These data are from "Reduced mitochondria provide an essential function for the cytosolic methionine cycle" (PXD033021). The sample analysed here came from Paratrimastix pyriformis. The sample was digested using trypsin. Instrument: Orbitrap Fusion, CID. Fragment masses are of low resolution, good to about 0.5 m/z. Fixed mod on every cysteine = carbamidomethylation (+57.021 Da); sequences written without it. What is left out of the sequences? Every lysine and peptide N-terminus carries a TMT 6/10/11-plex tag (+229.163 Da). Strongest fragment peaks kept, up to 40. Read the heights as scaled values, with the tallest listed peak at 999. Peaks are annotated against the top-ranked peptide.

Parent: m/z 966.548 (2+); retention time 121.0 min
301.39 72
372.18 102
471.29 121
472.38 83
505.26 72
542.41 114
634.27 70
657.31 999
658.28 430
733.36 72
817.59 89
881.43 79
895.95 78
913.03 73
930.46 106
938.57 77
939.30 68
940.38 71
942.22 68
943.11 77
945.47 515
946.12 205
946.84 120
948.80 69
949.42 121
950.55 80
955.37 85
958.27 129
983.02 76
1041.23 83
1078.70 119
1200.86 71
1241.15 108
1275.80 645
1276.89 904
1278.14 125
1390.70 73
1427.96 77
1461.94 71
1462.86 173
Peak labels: 505.26 y2, 634.27 y3, 733.36 y4, 1275.80 y9, 1390.70 y10, 1461.94 y11, 372.18 b2, 471.29 b3, 542.41 b4, 657.31 b5, 958.27 parent-NH3++, 658.28 b5 isotope
Peptide candidates:
1. AAVADPLQGFVEEK | 99%
Calculated mass: 1931.0770 Da | Intensity explained: 43% | Bond coverage: 7 of 13 | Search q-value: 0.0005 | Source protein: BRCT domain-containing protein (PAPYR_730, A0ABQ8UUB9) | Location: 945-958 | Protein's organism: Paratrimastix pyriformis | Measured neutral mass: 1931.081 Da